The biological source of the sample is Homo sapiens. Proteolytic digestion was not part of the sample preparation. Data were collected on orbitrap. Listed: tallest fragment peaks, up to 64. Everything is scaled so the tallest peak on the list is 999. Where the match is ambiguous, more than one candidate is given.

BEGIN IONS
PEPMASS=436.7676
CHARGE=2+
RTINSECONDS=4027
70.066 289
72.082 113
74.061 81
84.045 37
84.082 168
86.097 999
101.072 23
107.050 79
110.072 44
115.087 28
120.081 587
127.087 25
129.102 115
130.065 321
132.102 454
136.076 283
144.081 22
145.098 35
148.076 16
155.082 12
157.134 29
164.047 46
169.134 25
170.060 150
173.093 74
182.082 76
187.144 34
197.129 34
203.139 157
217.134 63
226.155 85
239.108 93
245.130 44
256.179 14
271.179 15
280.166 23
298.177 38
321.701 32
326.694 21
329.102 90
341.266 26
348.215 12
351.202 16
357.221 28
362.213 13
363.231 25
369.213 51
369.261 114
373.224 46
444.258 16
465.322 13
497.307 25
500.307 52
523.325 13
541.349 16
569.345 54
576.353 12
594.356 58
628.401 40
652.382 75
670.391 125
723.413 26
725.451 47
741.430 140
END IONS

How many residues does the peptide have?
The peptide has 8 residues.

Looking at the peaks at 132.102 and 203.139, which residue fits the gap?
Subtraction gives 71.037, which matches the residue mass of alanine (A) (71.037).

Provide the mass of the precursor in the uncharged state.
Taking the proton mass 1.00728 off the m/z and then multiplying by 2 gives 871.521 Da.

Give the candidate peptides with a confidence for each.
FPKPVTAL
Assignment confidence: confident, 99%
Competing matches: none

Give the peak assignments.
* 70.066 = immonium P
* 72.082 = immonium V
* 74.061 = immonium T
* 84.082 = immonium K-NH3
* 86.097 = immonium L/I
* 120.081 = immonium F
* 132.102 = y1
* 145.098 = TA-CO internal
* 155.082 = TA-H2O internal
* 169.134 = PV-CO internal
* 173.093 = TA internal
* 197.129 = PV internal
* 203.139 = y2
* 217.134 = a2
* 226.155 = PK internal
* 245.130 = b2
* 280.166 = PVT-H2O internal
* 298.177 = PVT internal
* 326.694 = b6-H2O 2+
* 362.213 = b7-H2O 2+
* 363.231 = y7 2+
* 369.213 = PVTA internal
* 373.224 = b3
* 500.307 = y5
* 523.325 = PKPVT internal
* 541.349 = a5
* 569.345 = b5
* 628.401 = y6
* 652.382 = b6-H2O
* 670.391 = b6
* 723.413 = b7-H2O
* 725.451 = y7
* 741.430 = b7

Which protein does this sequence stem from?
Sodium/potassium-transporting ATPase subunit beta-3 (ATP1B3, P54709), residues 84 to 91.

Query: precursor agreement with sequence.
Expected m/z 436.7656; deviation +4.5 ppm.

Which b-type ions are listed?
b2, b3, b5, b6 and b7.